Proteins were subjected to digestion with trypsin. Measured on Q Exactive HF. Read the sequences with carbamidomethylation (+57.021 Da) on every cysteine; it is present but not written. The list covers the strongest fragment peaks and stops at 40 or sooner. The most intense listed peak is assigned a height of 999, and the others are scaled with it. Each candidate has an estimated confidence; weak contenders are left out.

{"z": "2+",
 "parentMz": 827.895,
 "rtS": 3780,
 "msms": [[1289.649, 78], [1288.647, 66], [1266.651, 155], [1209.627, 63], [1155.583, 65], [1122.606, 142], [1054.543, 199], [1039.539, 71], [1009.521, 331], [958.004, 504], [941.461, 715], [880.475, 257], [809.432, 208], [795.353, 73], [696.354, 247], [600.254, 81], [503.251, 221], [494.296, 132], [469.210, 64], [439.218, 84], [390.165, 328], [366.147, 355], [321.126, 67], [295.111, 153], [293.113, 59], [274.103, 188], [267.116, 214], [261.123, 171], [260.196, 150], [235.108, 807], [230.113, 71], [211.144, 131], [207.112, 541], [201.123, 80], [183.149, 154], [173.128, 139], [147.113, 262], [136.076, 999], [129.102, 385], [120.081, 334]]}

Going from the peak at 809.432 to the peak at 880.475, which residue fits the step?
Spacing 71.043 -> alanine (A), residue mass 71.037.

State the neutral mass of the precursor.
Multiplying (m/z − 1.00728) by 2 gives a neutral mass of 1653.775 Da.

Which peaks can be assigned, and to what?
y1: 147.113
y2: 260.196
y4: 494.296
y6: 696.354
y7: 809.432
y8: 880.475
y9: 1009.521
y10: 1122.606
y11: 1209.627
y12: 1266.651
b3: 274.103
y1-H2O: 129.102
imm. F: 120.081

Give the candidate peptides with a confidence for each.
{"GDTDGSIEALSDSFIK": "99%"}

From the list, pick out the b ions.
b3.

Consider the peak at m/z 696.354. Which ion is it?
What appears at m/z 696.354 is y6, namely the last 6 residues (SDSFIK), charge 1+.

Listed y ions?
y1, y2, y4, y6, y7, y8, y9, y10, y11 and y12.